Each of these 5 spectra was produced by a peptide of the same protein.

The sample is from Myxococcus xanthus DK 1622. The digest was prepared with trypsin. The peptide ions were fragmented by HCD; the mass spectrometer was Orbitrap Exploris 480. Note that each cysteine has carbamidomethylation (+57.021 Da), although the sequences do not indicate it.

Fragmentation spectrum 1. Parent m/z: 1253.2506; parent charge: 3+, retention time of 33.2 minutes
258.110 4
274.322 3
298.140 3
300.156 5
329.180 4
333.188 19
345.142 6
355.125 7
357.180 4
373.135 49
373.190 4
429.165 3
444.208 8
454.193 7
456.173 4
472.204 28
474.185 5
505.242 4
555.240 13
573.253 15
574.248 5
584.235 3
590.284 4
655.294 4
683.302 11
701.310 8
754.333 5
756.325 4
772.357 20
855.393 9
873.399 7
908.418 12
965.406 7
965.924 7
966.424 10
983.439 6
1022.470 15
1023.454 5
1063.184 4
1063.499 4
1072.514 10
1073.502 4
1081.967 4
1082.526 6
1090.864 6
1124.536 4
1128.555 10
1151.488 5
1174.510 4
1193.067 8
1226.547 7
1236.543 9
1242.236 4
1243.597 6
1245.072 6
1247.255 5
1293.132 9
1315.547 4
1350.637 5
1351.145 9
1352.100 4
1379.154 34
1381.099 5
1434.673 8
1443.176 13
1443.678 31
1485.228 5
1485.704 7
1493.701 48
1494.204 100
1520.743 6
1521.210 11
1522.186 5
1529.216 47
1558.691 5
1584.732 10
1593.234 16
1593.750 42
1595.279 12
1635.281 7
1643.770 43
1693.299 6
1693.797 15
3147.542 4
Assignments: y28++ 13C 1494.204, b4+ 373.135, y28++ 1493.701, y29++ 1529.216, y31++ 1643.770, y26++ 1379.154, y27++ 13C 1443.678, b5+ 472.204, b8+ 772.357, y3+ 333.188, y30++ 1593.234, b6+ 573.253, y19++ 1022.470, y32++ 13C 1693.797, b6-H2O+ 555.240, y27++ 1443.176, y17++ 908.418, b7-H2O+ 683.302, y30-NH3++ 1584.732, y18++ 13C 966.424, y21++ 1128.555, y25++ 13C 1351.145, b9-H2O+ 855.393, y24++ 1293.132, a5+ 444.208, y27-NH3++ 1434.673, b7+ 701.310, y22++ 1193.067, b9+ 873.399, y18++ 965.924, y10+ 965.406, y31-NH3++ 1635.281, b5-H2O+ 454.193, b4-H2O+ 355.125, y32++ 1693.299, a4+ 345.142, b10-H2O+ 983.439, y12+ 1151.488, b8-H2O+ 754.333, int(AEV) 300.156, p-H2O+++ 1247.255, y25++ 1350.637, y5+ 505.242, int(GAEV) 357.180, y20-NH3++ 1063.499, int(GAE) 258.110
Call: DGAEVTQATQGDTVELVLDRTPFYGESGGQMGDTGR
Assignment confidence: firm

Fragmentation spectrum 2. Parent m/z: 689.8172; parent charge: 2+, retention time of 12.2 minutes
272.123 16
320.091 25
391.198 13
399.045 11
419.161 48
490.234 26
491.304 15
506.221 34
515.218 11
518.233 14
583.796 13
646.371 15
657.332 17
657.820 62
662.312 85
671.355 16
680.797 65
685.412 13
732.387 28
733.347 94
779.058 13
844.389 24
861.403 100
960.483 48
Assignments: y8+ 861.403, y7+ 733.347, y6+ 662.312, p-CH4SO++ 657.820, b4+ 419.161, y9+ 960.483, y4+ 506.221, a5+ 490.234, int(GDM[Oxidation]) 320.091, y8-NH3+ 844.389, b3+ 272.123, b5+ 518.233, y3+ 391.198
Call: VGDM[Oxidation]VQAGVDSER
Assignment confidence: firm

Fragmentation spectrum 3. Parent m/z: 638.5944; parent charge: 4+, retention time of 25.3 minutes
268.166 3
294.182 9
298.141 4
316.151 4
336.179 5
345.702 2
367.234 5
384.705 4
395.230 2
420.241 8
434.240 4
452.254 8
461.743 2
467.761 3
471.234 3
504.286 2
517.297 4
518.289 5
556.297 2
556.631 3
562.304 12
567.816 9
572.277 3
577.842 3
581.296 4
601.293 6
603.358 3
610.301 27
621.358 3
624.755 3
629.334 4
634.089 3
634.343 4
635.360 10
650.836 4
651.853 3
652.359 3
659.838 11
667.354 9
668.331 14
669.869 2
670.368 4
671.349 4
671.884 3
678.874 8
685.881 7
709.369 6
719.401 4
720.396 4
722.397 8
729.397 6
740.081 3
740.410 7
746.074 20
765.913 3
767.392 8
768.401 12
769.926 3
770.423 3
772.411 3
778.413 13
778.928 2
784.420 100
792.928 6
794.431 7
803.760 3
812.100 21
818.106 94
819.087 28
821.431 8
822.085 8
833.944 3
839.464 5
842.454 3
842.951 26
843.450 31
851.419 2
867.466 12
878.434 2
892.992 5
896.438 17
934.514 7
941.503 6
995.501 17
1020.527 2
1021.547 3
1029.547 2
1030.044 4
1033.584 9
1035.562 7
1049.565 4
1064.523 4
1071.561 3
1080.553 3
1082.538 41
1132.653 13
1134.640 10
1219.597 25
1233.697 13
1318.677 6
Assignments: y22+++ 784.420, y23+++ 818.106, y10+ 1082.538, y16++ 13C 843.450, y11++ 610.301, y16++ 842.951, y11+ 1219.597, y21+++ 746.074, y9+ 995.501, y8+ 896.438, y6+ 668.331, b12+ 1233.697, b7+ 768.401, b8+ 867.466, y16+++ 562.304, y12++ 659.838, b11+ 1134.640, b11++ 567.816, y2+ 294.182, y20+++ 722.397, y7+ 767.392, y4+ 452.254, a7+ 740.410, y15++ 794.431, y12+ 1318.677, y11-H2O++ 601.293, y13++ 709.369, b17++ 892.992, int(VPGL) 367.234, b6++ 336.179, b8++ 434.240, p-NH3++++ 634.343, b3-H2O+ 298.141, b6+ 671.349, y12-H2O++ 650.836, b3+ 316.151, y5+ 581.296, y10-H2O+ 1064.523, b7++ 384.705, y16-H2O++ 833.944, b15-NH3++ 770.423, y14++ 765.913, int(PGLVVH) 603.358, int(PGL) 268.166, int(DAQR) 471.234, p-H2O++++ 634.089, b10+ 1021.547, b15-H2O++ 769.926, y8-H2O+ 878.434, y3+ 395.230, b15++ 778.928
Call: VTDAQRPVPGLVVHSVEVSEGTFK
Assignment confidence: firm

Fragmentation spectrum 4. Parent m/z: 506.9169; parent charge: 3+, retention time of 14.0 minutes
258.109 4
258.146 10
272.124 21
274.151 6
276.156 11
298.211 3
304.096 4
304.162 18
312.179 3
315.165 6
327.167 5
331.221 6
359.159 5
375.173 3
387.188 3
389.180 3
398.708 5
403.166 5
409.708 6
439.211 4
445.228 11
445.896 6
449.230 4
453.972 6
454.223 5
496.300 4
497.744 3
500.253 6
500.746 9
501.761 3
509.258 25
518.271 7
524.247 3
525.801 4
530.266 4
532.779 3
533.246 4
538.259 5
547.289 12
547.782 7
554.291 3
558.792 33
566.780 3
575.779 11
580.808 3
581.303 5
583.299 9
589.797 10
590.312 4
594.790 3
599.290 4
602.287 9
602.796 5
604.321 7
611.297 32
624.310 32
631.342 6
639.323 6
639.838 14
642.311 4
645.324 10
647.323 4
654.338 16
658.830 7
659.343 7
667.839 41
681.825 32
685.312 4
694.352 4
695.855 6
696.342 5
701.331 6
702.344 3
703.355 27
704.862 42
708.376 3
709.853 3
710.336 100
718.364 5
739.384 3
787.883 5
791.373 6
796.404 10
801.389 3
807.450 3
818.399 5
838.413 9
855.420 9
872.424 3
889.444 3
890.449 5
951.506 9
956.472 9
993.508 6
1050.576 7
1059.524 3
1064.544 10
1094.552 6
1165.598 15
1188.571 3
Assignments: y13++ 710.336, y10++ 558.792, y12++ 681.825, y11++ 624.310, y9++ 509.258, b3+ 272.124, y4+ 547.289, y8++ 445.228, y9-NH3++ 500.746, y7++ 409.708, y2+ 331.221, y9-H2O++ 500.253, b7+ 701.331, y4++ 274.151, y7+ 818.399, b4+ 403.166, int(GDM) 304.096, y4-NH3+ 530.266, y8-NH3+ 872.424, a4+ 375.173, y7-NH3+ 801.389, y8+ 889.444
Call: VGDMVQAGVDSERR
Assignment confidence: firm
Probable co-eluting peptide: LALAGHTHAELEEK, charge 3, m/z 506.94; its peaks: y2+ 276.156, b3+ 298.211, y5+ 647.323, y6+ 718.364, y7+ 855.420, y8+ 956.472

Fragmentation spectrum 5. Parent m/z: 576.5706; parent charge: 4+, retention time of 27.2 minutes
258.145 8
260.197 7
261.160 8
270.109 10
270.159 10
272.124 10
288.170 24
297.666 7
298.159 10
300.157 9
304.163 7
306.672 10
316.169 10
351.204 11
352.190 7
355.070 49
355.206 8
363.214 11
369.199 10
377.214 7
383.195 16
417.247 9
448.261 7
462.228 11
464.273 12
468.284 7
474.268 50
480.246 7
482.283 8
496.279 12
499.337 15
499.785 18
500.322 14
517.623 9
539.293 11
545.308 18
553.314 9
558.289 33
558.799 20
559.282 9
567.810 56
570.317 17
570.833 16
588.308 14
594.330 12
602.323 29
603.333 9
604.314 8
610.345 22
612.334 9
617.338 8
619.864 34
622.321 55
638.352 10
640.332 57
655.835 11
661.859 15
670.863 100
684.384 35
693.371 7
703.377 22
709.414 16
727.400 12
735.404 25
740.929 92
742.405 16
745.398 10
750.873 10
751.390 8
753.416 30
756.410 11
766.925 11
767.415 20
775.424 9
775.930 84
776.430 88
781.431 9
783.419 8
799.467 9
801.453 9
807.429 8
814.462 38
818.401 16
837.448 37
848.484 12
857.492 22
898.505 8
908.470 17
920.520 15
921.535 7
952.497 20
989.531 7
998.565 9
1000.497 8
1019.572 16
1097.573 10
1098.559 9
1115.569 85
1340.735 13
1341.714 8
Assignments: y13++ 670.863, y15++ 13C 776.430, y11+ 1115.569, y15++ 775.930, b6+ 640.332, b6-H2O+ 622.321, y4+ 474.268, y11++ 558.289, b7+ 753.416, y6+ 602.323, b7-H2O+ 735.404, y7+ 703.377, y15-NH3++ 767.415, y5+ 545.308, y8+ 818.401, int(DGPL) 383.195, y13-H2O++ 661.859, y13+ 1340.735, y14++ 727.400, y15-H2O++ 766.925, int(DGP) 270.109, y11-H2O+ 1097.573, int(PKPSID) 638.352, y3+ 417.247, y15+++ 517.623, int(GLE) 300.157, a6+ 612.334, y11-NH3+ 1098.559, b9++ 482.283, b2+ 258.145, y10-H2O+ 1000.497, y2+ 304.163, y7++ 352.190, b7++ 377.214
Call: EKDGPLIPLPKPSIDTGAGLER
Assignment confidence: firm
Probable co-eluting peptide: LVTLHAGDIVVGALGHR, charge 3, m/z 576.67; its peaks: y3+ 369.199, y6+ 610.345, y7+ 709.414, b9+ 920.520

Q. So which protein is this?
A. Alanine--tRNA ligase (alaS, Q1D084).

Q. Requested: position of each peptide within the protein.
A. EKDGPLIPLPKPSIDTGAGLER (227-248), DGAEVTQATQGDTVELVLDRTPFYGESGGQMGDTGR (493-528), VTDAQRPVPGLVVHSVEVSEGTFK (540-563), VGDMVQAGVDSER (564-576), VGDMVQAGVDSERR (564-577).

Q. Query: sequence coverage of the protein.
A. 11% (96 of 898 residues).